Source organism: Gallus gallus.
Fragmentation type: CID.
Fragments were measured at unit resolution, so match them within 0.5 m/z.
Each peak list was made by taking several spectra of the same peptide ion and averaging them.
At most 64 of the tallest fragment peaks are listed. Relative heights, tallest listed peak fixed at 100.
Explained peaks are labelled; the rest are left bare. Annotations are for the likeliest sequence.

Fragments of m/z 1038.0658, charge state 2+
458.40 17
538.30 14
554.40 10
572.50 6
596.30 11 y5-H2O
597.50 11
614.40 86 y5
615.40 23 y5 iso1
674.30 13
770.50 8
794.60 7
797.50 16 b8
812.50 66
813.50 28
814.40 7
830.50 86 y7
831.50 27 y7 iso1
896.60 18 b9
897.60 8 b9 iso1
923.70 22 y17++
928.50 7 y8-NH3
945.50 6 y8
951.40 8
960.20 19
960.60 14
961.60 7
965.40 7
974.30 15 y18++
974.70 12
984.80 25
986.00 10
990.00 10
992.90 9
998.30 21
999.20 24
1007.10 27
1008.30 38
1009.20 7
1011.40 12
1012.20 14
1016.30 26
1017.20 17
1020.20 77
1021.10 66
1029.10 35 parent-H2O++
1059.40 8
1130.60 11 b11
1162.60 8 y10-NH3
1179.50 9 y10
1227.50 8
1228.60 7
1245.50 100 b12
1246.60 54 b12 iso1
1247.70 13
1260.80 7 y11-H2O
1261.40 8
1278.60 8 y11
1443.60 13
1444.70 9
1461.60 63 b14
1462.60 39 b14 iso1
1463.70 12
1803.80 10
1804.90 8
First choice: KTGGLQLVVYADTDSVRPR (firm)
Mods: none; Molecular formula: C90H151N27O29; Calculated monoisotopic mass: 2074.1171 Da; Matched intensity: 47%; Cleavages seen: 7 of 18; Order taken from the database: G3-V8, Y10-A11, T13-D14, S15-R19